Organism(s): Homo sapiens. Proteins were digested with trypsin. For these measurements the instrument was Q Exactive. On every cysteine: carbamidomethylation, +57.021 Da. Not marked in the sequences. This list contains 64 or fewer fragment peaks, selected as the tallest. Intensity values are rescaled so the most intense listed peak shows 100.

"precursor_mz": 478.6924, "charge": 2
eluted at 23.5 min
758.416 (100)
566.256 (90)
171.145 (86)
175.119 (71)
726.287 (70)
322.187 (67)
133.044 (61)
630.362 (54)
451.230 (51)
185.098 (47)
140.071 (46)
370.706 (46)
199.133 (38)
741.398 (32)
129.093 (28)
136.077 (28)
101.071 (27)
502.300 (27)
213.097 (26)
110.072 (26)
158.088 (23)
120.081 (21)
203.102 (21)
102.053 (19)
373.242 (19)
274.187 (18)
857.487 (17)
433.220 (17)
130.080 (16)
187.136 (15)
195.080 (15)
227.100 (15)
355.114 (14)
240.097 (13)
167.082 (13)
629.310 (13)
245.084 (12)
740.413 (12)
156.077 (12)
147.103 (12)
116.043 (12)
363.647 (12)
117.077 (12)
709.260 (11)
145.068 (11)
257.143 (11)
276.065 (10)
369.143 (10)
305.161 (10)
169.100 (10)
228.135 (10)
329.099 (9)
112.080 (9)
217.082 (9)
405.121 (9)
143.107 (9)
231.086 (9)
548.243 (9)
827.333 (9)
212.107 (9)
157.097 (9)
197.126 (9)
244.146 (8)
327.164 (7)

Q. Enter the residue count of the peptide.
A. A total of 7 residues.

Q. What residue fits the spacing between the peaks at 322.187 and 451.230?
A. Between the peaks lies a gap of 129.043, matching glutamate (E), for which the residue mass is 129.043.

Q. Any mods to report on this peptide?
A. No reportable modification.

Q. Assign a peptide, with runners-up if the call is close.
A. ETCDEFR
Assignment confidence: 0.99

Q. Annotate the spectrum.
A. 566.256: y4, 175.119: y1, 726.287: y5, 322.187: y2, 133.044: imm(C(cam)), 451.230: y3, 120.081: imm(F), 203.102: a2, 433.220: y3-18, 363.647: y5(2+), 709.260: y5-17, 305.161: y2-17, 548.243: y4-18, 827.333: y6